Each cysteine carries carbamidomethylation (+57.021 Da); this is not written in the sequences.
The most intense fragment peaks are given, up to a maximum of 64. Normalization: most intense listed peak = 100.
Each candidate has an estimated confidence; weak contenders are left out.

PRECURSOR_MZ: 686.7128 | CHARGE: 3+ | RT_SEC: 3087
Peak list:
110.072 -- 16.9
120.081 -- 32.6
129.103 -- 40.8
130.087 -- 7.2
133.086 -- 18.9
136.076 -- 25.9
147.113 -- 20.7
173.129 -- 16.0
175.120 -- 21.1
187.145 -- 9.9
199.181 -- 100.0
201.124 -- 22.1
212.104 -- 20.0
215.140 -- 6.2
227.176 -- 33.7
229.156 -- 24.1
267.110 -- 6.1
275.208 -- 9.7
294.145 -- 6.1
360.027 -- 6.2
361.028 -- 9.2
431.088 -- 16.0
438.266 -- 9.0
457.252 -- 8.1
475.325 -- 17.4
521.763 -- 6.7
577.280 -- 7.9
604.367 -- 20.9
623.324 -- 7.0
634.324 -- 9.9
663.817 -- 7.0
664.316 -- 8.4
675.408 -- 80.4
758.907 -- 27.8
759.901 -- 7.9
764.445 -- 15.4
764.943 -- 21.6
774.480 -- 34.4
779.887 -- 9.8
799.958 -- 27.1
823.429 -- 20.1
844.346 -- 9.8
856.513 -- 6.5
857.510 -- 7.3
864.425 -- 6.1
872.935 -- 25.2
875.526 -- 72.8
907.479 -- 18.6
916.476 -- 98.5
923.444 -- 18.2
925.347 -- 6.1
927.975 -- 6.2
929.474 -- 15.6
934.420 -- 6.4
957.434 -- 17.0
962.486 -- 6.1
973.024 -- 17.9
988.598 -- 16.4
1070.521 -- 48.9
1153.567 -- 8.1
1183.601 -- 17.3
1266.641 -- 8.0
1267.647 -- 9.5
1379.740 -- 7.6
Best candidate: LLSVEHEDFLTVAESLKK
Certainty: almost certain
Also possible: -
Modifications: none; Chemical formula: C93H152N22O30; Theoretical neutral mass: 2057.1045 Da; Precursor mass error: +5.9 ppm; Bond coverage: 14 of 17; Protein's organism: Homo sapiens; Neutral mass: 2057.117 Da; Stretches of unproven order: S3-V4, E7-D8, S15-L16
Identified fragments: 110.072 immonium H; 120.081 immonium F; 129.103 y1-H2O+; 130.087 y1-NH3+; 147.113 y1+; 173.129 int(LS-CO); 187.145 int(LT-CO); 199.181 a2+; 201.124 int(LS); 215.140 int(LT); 227.176 b2+; 267.110 int(EH); 275.208 y2+; 438.266 y8++; 475.325 y4+; 604.367 y5+; 675.408 y6+; 758.907 y13++; 774.480 y7+; 823.429 y14++; 857.510 y8-H2O+; 875.526 y8+; 907.479 y16-H2O++; 916.476 y16++; 923.444 b8+; 973.024 y17++; 988.598 y9+; 1070.521 b9+; 1183.601 b10+; 1266.641 b11-H2O+; 1267.647 b11-H2O+ M+1; 1379.740 y12+

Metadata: Sample origin: Homo sapiens. Enzymatic digestion was performed using trypsin. The method of fragmentation was HCD.